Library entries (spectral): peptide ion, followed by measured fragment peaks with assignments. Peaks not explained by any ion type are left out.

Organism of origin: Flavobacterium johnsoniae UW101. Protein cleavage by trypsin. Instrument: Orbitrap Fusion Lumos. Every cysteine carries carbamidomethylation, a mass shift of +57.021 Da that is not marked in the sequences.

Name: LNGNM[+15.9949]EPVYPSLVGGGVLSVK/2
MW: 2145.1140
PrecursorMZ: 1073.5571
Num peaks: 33
169.132 9 int. PV-CO
197.127 10 int. PV
228.133 6 b2
246.180 6 y2
262.084 5 int. NM[+15.9949]
271.138 6 int. VGGG
277.084 13 int. M[+15.9949]E
280.164 8 int. PSL-H2O
298.174 11 int. PSL
319.105 8 int. GNM[+15.9949]
333.212 18 y3
360.190 11 int. PVY
382.171 7 b4-NH3
391.127 6 int. NM[+15.9949]E
397.243 13 int. PSLV
433.147 5 int. NGNM[+15.9949]
446.296 13 y4
482.233 5 b5-CH4SO
529.205 9 b5-NH3
545.363 6 y5
602.384 10 y6
611.276 5 b6-CH4SO
658.249 10 b6-NH3
659.405 9 y7
716.425 49 y8
815.493 17 y9
928.580 8 y10
1015.608 7 y11
1094.651 8 y12-H2O
1112.661 100 y12
1275.722 30 y13
1374.788 5 y14
1471.843 43 y15
How sure: 99%

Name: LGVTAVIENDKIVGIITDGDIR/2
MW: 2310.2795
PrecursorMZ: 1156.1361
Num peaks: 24
175.118 38 y1
240.133 13 int. GVT-H2O
258.143 9 int. GVT
272.159 15 int. VTA
288.202 100 y2
329.181 10 int. GVTA
353.217 14 b4-H2O
371.226 10 b4
414.269 15 a5
424.254 26 b5-H2O
442.264 23 b5
460.250 42 y4
523.320 11 b6-H2O
541.330 15 b6
676.320 9 y6
789.408 14 y7
959.511 37 y9
1058.581 34 y10
1171.663 21 y11
1299.754 28 y12
1414.775 12 y13
1528.812 13 y14
1657.864 17 y15
1770.953 29 y16
How sure: 99%